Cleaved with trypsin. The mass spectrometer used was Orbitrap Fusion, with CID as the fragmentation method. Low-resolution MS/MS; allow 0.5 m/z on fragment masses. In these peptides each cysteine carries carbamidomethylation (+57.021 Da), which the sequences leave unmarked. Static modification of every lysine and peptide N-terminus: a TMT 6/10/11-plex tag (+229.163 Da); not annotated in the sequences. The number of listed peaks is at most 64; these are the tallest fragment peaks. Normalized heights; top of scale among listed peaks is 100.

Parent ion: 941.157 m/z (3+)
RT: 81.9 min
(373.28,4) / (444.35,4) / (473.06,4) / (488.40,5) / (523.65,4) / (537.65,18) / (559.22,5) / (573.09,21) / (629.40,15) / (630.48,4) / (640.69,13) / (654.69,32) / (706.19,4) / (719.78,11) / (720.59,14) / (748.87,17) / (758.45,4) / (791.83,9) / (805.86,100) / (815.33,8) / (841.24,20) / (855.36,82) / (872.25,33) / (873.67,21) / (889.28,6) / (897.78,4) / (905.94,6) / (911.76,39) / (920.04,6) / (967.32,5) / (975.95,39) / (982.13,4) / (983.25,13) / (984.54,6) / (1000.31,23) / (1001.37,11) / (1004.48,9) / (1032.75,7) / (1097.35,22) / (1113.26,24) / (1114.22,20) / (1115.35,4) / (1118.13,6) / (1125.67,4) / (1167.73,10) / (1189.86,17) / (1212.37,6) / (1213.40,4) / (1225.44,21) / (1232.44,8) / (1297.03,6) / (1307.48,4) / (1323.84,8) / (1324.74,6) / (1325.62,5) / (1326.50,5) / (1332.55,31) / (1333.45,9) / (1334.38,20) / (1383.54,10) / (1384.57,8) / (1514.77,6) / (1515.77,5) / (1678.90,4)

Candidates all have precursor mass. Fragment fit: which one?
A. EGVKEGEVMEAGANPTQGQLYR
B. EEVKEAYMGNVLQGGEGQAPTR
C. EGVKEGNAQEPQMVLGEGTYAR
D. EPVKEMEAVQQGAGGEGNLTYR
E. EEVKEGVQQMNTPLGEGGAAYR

Candidate B: EEVKEAYMGNVLQGGEGQAPTR. Matching b and y ions: 6 for A, 34 for B, 5 for C, 2 for D and 8 for E.

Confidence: secure
Peaks accounted for: 373.28 (y3); 629.40 (y6); 815.33 (y8); 872.25 (y9); 1000.31 (y10); 1113.26 (y11); 1212.37 (y12); 1383.54 (y14); 1514.77 (y15); 1118.13 (y19++); 1167.73 (y20++); 537.65 (b5++); 573.09 (b6++); 1307.48 (b7); 719.78 (b8++); 805.86 (b10++); 855.36 (b11++); 911.76 (b12++); 975.95 (b13++); 1004.48 (b14++); 1032.75 (b15++); 1097.35 (b16++); 1125.67 (b17++); 1189.86 (b18++); 1225.44 (b19++); 1323.84 (b21++); 983.25 (y10-NH3); 559.22 (a3); 654.69 (b7++ or y13-H2O++); 748.87 (y15-H2O++ or b9++); 630.48 (y6 iso1); 1001.37 (y10 iso1); 1114.22 (y11 iso1); 1213.40 (y12 iso1); 1384.57 (y14 iso1); 1515.77 (y15 iso1)